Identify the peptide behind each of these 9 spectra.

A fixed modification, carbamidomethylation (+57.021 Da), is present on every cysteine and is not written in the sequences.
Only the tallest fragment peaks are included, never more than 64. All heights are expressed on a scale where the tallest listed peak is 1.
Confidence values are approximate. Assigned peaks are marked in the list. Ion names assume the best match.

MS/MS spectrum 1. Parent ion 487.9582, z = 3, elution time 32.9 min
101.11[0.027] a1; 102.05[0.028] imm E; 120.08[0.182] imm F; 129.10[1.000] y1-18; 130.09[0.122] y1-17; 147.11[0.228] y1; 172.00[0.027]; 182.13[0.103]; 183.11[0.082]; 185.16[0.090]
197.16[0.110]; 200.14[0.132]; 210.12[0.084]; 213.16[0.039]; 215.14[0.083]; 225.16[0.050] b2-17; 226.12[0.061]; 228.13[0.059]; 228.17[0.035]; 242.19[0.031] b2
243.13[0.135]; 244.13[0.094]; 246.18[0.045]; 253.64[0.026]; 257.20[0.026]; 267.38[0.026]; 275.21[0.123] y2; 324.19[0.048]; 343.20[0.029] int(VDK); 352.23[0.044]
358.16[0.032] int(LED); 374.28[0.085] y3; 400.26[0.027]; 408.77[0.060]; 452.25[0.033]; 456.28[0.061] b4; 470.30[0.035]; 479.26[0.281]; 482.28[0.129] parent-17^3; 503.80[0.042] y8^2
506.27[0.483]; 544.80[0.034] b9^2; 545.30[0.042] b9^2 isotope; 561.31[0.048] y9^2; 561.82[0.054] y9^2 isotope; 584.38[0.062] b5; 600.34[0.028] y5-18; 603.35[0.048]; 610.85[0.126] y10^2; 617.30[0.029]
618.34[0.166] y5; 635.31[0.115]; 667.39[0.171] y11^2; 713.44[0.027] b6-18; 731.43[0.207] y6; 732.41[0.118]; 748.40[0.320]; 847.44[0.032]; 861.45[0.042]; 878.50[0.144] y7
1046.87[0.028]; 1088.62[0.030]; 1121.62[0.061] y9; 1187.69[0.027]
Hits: {"KLVDKFLEDVKK": 0.99}

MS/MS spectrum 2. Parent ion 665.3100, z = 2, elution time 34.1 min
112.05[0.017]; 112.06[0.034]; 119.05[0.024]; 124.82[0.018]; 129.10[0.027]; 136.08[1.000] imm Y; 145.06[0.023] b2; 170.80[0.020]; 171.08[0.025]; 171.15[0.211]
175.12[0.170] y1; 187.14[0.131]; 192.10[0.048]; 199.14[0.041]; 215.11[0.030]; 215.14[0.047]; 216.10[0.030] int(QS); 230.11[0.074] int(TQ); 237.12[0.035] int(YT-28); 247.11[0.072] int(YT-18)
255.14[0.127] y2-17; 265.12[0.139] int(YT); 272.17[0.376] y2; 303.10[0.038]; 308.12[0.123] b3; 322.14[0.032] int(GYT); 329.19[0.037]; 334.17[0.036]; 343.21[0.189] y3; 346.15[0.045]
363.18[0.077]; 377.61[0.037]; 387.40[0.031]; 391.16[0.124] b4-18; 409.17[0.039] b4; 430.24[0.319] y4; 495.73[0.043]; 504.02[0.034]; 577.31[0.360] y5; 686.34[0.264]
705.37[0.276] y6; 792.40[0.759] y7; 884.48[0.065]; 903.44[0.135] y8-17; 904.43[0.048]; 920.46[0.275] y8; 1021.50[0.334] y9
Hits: {"SGYTQSQFSAPR at M+1": 0.90}

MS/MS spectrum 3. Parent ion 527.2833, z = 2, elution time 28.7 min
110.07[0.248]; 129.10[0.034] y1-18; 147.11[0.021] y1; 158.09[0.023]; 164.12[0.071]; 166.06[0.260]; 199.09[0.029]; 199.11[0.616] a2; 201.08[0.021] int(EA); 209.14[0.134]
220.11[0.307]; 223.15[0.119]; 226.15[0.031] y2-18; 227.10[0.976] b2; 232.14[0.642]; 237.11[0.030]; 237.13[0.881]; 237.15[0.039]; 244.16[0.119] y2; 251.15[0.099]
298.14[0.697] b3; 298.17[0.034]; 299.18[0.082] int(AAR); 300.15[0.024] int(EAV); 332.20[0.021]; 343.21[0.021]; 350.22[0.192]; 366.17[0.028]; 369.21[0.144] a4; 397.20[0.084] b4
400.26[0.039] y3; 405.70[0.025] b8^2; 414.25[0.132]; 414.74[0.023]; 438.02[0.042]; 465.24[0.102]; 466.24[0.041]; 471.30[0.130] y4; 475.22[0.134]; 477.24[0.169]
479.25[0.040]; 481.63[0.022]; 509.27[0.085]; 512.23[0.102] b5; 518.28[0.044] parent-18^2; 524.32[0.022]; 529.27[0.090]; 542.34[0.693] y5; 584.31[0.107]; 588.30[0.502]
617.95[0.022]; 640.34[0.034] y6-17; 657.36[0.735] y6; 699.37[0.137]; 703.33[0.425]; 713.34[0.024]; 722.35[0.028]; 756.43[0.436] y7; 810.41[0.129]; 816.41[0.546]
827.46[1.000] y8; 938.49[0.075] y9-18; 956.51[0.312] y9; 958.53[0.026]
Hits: {"PEAVDAARPK": 0.99}

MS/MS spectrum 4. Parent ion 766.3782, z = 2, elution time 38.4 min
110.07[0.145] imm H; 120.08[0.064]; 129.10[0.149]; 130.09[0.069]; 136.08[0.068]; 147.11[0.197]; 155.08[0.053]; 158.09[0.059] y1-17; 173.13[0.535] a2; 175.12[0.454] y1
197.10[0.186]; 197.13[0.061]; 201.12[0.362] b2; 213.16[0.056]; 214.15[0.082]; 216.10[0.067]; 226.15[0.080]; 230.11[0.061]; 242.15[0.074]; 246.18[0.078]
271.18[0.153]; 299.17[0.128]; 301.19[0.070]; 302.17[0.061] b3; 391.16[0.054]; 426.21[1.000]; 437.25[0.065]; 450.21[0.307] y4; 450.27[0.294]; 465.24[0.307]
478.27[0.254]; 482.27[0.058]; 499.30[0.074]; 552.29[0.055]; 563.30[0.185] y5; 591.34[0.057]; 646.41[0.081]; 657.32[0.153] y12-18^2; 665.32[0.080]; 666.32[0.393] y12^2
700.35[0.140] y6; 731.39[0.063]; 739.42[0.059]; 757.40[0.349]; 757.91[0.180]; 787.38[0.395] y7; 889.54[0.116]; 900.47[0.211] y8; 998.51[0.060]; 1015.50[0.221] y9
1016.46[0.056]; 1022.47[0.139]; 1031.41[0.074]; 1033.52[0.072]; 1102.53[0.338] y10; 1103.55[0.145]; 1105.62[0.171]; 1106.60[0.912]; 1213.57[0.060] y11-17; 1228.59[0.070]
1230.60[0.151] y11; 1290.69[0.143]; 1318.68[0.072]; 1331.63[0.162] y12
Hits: {"SLTQSDISHIGSMR": 0.99}

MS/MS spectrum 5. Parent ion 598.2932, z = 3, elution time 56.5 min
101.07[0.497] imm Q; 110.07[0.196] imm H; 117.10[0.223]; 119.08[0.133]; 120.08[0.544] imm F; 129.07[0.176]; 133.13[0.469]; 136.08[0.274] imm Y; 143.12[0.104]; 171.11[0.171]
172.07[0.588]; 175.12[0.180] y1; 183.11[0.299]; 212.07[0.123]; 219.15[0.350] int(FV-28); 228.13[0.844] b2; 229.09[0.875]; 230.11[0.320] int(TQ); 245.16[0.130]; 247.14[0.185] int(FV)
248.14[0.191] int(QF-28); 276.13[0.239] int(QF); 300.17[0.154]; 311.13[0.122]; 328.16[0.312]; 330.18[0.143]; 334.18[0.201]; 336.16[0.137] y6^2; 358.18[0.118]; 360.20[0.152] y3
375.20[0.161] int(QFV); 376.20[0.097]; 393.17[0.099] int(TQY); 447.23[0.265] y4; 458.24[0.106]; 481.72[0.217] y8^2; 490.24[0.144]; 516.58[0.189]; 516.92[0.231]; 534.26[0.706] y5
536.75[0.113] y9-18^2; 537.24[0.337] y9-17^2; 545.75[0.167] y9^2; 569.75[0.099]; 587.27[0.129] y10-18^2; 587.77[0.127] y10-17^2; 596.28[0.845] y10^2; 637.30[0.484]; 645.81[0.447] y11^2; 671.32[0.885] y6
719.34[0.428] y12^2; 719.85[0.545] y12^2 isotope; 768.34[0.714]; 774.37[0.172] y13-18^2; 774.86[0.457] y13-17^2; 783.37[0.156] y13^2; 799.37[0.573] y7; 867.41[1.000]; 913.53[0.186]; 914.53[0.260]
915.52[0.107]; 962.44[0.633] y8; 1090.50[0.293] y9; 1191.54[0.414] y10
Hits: {"(+43.01)-AIQFVTQYQHSSGQR": 0.99}

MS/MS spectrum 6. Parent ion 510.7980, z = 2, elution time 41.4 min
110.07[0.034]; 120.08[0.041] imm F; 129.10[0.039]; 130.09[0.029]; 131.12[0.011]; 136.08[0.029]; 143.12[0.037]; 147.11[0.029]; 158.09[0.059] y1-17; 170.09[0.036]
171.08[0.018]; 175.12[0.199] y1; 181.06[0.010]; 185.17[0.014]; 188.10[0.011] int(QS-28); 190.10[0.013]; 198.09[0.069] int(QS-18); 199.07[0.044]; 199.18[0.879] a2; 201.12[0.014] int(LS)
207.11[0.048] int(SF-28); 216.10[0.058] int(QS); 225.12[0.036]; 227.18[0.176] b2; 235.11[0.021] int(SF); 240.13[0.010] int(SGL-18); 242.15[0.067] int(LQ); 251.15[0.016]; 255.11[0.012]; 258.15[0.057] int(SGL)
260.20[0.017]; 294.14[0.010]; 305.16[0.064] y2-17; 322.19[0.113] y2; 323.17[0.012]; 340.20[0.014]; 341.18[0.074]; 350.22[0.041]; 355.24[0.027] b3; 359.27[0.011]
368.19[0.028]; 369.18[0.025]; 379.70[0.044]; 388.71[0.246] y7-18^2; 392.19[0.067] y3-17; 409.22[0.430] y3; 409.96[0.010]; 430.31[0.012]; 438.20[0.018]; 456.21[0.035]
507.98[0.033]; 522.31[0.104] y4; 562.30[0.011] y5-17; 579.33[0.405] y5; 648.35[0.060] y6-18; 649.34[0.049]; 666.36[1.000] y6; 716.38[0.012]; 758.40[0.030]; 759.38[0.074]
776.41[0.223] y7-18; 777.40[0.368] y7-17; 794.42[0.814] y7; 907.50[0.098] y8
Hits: {"LLQSGLSFR": 0.99}

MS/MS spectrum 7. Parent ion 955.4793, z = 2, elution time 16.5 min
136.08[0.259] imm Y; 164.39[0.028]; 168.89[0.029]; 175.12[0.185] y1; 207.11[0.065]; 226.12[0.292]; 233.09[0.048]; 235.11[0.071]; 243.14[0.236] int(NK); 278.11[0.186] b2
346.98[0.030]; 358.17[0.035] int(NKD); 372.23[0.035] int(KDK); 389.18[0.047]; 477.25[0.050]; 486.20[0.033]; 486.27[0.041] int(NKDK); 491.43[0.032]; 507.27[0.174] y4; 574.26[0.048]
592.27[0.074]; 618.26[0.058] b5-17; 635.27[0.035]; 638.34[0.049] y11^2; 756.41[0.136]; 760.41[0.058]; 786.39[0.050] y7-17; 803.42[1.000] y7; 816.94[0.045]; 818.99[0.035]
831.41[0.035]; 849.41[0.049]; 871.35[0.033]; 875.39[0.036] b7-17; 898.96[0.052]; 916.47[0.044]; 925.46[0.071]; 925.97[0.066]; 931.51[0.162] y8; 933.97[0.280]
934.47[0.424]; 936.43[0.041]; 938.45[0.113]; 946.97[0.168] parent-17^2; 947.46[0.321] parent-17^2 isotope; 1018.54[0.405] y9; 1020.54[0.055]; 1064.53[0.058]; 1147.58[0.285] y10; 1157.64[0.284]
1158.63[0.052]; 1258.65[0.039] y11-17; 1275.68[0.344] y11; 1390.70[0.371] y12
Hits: {"(+43.01)-AYNKDKESKPAQGQFR": 0.99}

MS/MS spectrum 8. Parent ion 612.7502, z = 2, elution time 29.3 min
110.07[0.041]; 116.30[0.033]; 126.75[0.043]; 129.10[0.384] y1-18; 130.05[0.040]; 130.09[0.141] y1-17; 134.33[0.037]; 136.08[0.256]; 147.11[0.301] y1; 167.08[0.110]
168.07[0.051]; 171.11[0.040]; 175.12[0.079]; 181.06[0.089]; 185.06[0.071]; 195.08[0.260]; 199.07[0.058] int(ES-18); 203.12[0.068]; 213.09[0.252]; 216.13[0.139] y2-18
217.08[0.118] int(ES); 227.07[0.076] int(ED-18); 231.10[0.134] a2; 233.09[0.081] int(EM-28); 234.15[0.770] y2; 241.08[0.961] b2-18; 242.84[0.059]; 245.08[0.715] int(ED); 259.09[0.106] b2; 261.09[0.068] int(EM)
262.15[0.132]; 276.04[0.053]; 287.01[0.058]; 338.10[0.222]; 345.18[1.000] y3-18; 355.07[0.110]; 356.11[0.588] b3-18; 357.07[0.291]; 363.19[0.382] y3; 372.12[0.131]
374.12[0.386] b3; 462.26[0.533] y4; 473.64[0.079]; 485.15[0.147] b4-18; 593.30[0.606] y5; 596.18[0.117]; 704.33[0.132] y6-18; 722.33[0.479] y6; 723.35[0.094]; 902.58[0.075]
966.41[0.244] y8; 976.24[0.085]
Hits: {"EEDEEMVESK": 0.99}

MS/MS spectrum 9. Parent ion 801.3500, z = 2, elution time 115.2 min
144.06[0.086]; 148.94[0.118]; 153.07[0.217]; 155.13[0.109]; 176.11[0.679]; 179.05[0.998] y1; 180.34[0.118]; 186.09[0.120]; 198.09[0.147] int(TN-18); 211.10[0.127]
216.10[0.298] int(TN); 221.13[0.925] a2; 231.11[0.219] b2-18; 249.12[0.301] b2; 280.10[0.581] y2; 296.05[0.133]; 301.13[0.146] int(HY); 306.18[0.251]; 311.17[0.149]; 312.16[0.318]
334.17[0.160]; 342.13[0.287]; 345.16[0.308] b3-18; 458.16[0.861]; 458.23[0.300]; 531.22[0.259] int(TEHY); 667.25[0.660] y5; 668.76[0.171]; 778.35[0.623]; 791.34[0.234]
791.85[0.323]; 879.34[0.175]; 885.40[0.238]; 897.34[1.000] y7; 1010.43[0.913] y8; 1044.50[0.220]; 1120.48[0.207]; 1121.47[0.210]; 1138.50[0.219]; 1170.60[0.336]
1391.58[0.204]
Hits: {"FTNTQITEHYSTC": 0.99}

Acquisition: Sample source (organism): Homo sapiens. Tandem mass spectra were obtained by HCD.